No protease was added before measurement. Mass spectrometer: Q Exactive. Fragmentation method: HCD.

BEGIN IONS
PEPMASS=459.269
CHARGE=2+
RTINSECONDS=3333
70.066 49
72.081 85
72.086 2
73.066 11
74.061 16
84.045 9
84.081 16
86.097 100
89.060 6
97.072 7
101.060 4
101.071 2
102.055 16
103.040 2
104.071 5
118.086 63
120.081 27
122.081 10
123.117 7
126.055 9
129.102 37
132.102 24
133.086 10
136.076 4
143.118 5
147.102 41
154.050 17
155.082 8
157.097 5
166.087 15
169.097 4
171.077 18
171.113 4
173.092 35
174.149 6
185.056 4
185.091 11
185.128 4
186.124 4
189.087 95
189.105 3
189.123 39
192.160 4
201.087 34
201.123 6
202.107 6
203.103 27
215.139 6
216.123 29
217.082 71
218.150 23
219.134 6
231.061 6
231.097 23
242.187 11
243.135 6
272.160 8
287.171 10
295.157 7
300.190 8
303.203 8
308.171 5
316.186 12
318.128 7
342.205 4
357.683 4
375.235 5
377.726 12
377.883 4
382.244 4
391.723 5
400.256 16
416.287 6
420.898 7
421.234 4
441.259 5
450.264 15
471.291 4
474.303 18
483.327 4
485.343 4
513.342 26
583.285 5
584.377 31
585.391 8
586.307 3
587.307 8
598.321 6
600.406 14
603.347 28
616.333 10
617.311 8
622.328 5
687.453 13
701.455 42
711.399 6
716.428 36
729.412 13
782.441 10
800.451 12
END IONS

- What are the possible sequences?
  SETGKLLAV (very high, 99%)

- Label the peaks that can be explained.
  y1 = 118.086, y2 = 189.123, y6 = 600.406, y7 = 701.455, b2 = 217.082, b3 = 318.128, b6 = 616.333, b7 = 729.412, b8 = 800.451, y2-H2O = 171.113, b6-H2O = 598.321, b7-H2O = 711.399, b8-H2O = 782.441, b8-H2O^2 = 391.723, a2 = 189.087, prec-H2O^2 = 450.264, internal TGK = 287.171, internal TGKL = 400.256, imm(V) = 72.081, imm(T) = 74.061, imm(E-H2O) = 84.045, imm(K-NH3) = 84.081, imm(L/I) = 86.097, imm(E) = 102.055